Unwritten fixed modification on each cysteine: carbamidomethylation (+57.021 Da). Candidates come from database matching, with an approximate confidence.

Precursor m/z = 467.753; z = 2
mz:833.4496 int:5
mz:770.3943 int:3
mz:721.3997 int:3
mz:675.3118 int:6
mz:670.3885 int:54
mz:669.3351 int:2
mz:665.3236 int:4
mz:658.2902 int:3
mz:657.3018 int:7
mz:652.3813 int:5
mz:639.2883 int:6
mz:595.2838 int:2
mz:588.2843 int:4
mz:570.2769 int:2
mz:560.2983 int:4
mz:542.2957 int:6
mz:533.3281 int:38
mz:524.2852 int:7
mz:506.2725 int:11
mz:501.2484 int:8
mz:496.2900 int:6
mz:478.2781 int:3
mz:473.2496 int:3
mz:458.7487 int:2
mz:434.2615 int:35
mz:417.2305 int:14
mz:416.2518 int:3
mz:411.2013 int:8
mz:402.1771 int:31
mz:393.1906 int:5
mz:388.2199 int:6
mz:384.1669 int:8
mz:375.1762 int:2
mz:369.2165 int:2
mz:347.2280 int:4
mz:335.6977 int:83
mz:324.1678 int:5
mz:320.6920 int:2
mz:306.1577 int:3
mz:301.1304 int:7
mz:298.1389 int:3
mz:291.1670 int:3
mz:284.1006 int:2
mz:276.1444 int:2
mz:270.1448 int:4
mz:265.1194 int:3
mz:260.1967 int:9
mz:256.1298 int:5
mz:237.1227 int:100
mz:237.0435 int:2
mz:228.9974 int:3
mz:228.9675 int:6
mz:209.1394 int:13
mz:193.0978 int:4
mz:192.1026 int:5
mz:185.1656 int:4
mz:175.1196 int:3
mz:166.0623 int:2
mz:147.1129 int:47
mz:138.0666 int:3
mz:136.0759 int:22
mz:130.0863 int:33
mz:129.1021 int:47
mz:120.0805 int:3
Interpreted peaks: 147.11 (y1 +K), 260.20 (y2 +L), 347.23 (y3 +S), 434.26 (y4 +S), 533.33 (y5 +V), 670.39 (y6 +H), 335.70 (y6++), 833.45 (y7 +Y), 417.23 (y7++), 265.12 (b2 +TY), 402.18 (b3 +H), 501.25 (b4 +V), 588.28 (b5 +S), 675.31 (b6 +S), 129.10 (y1-H2O), 130.09 (y1-NH3), 416.25 (y4-H2O), 652.38 (y6-H2O), 384.17 (b3-H2O), 657.30 (b6-H2O), 770.39 (b7-H2O), 237.12 (a2), 473.25 (a4), 458.75 (parent-H2O++), 301.13 (internal-YH), 306.16 (internal-HVS-H2O), 324.17 (internal-HVS), 411.20 (internal-HVSS), 136.08 (imm Y)
What it could be:
  TYHVSSLK [very strong]
Modified residues: none
Chemical formula: C42H67N11O13
Monoisotopic mass: 933.4920 Da
Intensity explained: 81%
Bonds covered: 7 of 7
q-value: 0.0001
Neutral mass: 933.491 Da

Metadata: Conditions of this sample: organism: Metallosphaera javensis; material: whole cells; treatment: none (host monoculture). Proteins were subjected to digestion with trypsin. Instrument: Orbitrap Exploris 480, HCD.